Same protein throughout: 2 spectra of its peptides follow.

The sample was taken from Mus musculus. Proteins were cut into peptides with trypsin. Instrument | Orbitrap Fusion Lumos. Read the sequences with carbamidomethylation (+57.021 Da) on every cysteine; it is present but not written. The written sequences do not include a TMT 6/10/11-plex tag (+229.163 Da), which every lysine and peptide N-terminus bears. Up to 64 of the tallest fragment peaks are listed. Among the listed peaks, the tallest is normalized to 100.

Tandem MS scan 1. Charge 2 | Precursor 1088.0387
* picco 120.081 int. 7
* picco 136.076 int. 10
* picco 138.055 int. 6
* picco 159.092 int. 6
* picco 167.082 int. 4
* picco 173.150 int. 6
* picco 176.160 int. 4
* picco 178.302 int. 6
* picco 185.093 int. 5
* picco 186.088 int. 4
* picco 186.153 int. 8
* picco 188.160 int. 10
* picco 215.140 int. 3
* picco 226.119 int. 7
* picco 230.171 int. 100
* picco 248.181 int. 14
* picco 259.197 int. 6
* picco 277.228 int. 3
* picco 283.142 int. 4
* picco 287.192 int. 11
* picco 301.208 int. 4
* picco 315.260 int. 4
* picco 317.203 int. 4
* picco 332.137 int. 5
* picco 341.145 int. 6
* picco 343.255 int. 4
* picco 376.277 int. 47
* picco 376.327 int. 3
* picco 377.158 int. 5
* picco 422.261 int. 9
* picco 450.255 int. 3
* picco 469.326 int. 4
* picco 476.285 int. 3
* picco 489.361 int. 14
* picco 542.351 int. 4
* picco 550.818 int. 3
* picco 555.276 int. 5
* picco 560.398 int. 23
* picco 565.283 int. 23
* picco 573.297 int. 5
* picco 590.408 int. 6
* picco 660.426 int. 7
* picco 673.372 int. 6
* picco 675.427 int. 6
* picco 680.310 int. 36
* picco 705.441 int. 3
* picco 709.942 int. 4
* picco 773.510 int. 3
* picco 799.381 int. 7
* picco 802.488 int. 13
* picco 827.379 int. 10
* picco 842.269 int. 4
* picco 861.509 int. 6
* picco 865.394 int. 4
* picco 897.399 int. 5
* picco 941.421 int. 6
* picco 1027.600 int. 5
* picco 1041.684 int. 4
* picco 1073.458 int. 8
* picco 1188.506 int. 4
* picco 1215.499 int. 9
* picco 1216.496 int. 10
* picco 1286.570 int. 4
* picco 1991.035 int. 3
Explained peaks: 376.277 -> y1 +K | 489.361 -> y2 +L | 560.398 -> y3 +A | 675.427 -> y4 +D | 861.509 -> y5 +W | 287.192 -> b1 +G | 450.255 -> b2 +Y | 565.283 -> b3 +D | 680.310 -> b4 +D | 827.379 -> b5 +F | 941.421 -> b6 +N | 1215.499 -> b8 +CN | 259.197 -> a1 | 422.261 -> a2 | 799.381 -> a5 | 120.081 -> imm F | 136.076 -> imm Y | 159.092 -> imm W | 230.171 -> tag ion | 1216.496 -> b8 iso1
Potential peptides:
1. GYDDFNCNVWDALK (very strong)

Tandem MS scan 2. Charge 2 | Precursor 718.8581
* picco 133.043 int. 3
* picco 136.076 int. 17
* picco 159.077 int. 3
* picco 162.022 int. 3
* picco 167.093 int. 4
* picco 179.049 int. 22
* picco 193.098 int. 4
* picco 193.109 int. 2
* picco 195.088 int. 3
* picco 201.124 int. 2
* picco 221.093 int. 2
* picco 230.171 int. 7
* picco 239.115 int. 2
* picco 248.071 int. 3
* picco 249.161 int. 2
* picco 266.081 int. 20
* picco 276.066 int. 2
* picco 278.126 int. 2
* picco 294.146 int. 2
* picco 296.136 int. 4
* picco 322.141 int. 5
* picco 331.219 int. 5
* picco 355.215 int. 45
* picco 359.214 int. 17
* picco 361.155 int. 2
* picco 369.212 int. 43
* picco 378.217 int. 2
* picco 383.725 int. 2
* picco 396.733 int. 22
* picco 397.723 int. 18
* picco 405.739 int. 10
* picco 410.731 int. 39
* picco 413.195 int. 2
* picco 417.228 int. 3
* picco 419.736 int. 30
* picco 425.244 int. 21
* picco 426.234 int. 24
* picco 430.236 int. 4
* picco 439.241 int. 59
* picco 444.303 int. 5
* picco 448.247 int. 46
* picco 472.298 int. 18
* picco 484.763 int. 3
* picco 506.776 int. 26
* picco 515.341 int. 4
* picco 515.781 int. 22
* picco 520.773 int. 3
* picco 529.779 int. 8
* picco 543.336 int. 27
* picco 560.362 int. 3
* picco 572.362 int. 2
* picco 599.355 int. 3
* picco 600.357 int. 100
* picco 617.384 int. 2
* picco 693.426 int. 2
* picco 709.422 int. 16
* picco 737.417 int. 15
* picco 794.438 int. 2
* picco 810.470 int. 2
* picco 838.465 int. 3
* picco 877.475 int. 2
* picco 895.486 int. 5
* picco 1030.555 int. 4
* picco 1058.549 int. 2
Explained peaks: 179.049 -> y1 +C | 266.081 -> y2 +S | 359.214 -> b1 +E | 472.298 -> b2 +L | 543.336 -> b3 +A | 600.357 -> b4 +G | 737.417 -> b5 +H | 369.212 -> b5++ | 838.465 -> b6 +T | 419.736 -> b6++ | 895.486 -> b7 +G | 448.247 -> b7++ | 1058.549 -> b8 +Y | 529.779 -> b8++ | 248.071 -> y2-H2O | 361.155 -> y3-H2O | 410.731 -> b6-H2O++ | 877.475 -> b7-H2O | 439.241 -> b7-H2O++ | 520.773 -> b8-H2O++ | 331.219 -> a1 | 444.303 -> a2 | 515.341 -> a3 | 572.362 -> a4 | 709.422 -> a5 | 810.470 -> a6 | 1030.555 -> a8 | 159.077 -> TG internal | 167.093 -> GH-CO internal | 193.098 -> GY-CO internal | 195.088 -> GH internal | 201.124 -> LS internal | 221.093 -> GY internal | 239.115 -> HT internal | 278.126 -> GHT-H2O internal | 296.136 -> GHT internal | 322.141 -> TGY internal | 133.043 -> imm C(cam) | 136.076 -> imm Y | 230.171 -> tag ion
Potential peptides:
1. ELAGHTGYLSC (very strong)

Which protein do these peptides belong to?
Guanine nucleotide-binding protein G(I)/G(S)/G(T) subunit beta-1 (Gnb1, P62874).

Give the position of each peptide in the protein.
ELAGHTGYLSC (138-148), GYDDFNCNVWDALK (288-301).

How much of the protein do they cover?
25 of its 340 residues (7%).